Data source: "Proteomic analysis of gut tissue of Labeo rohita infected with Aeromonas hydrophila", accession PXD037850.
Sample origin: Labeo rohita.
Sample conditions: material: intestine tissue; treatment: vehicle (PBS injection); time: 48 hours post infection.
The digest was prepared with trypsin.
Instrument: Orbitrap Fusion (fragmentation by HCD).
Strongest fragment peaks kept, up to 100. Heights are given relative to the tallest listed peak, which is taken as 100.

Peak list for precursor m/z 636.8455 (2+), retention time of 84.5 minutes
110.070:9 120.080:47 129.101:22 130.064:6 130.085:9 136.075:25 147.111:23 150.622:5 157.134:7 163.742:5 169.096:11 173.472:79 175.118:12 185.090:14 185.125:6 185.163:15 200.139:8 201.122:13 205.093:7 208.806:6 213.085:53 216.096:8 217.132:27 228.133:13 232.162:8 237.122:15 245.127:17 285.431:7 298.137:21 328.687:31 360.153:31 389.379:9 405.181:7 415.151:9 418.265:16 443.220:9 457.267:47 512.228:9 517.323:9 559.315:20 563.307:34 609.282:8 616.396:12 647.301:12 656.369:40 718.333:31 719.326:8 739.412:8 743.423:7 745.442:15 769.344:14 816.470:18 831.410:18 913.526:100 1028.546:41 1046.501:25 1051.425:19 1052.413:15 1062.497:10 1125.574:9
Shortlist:
#1 FPDPAEVVSALK: 99%
Elemental formula: C59H93N13O18
Mass error: +0.2 ppm
Intensity explained: 44%
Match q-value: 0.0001
Neutral mass: 1271.676 Da
Order taken from the database: S9-L11
What each peak is:
| m/z | ion |
|---|---|
| 120.080 | immonium F |
| 129.101 | y1-H2O |
| 130.085 | y1-NH3 |
| 147.111 | y1 |
| 217.132 | a2 |
| 245.127 | b2 |
| 298.137 | internal PAE |
| 360.153 | b3 |
| 418.265 | y4 |
| 457.267 | y9++ |
| 517.323 | y5 |
| 563.307 | y11++ |
| 609.282 | internal PDPAEV |
| 616.396 | y6 |
| 745.442 | y7 |
| 816.470 | y8 |
| 913.526 | y9 |
| 1028.546 | y10 |